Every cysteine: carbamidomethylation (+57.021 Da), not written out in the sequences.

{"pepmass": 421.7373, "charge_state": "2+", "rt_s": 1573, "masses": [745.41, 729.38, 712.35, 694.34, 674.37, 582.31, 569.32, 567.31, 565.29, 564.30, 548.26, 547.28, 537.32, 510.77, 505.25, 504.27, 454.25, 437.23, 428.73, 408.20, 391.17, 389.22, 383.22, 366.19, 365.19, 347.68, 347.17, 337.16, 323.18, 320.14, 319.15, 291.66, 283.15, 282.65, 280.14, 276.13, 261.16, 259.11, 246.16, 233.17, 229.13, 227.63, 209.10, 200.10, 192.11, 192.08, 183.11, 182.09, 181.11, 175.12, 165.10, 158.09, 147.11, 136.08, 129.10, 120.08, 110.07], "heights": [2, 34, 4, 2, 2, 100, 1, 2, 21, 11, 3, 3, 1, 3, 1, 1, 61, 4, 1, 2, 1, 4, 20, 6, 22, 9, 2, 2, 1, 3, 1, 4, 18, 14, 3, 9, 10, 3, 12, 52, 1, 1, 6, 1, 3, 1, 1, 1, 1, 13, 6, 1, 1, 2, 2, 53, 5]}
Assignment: LFQAHAR
Match confidence: firm
Competing matches: none
Modified residues: none | Chemical formula: C38H59N13O9 | Monoisotopic mass: 841.4559 Da | Bond coverage: 6 of 6 | Neutral mass: 841.460 Da | Stretches of unproven order: none
Labelled peaks: y5 at 582.31; y4 at 454.25; imm(F) at 120.08; a2 at 233.17; y6 at 729.38; y6^2 at 365.19; y5-NH3 at 565.29; y3 at 383.22; y5-NH3^2 at 283.15; y1 at 175.12; y2 at 246.16; b2 at 261.16; int. FQ at 276.13; y3-NH3 at 366.19; int. AH at 209.10; imm(H) at 110.07; b3 at 389.22; y5^2 at 291.66; y6-NH3 at 712.35; y4-NH3 at 437.23; int. AHA at 280.14; int. QAH at 337.16; int. QAHA at 408.20; int. FQA at 347.17; y4^2 at 227.63; int. QA at 200.10; y1-NH3 at 158.09; int. AH-CO at 181.11; y2-NH3 at 229.13

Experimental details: Material from Homo sapiens was analysed. The peptide ions were fragmented by HCD.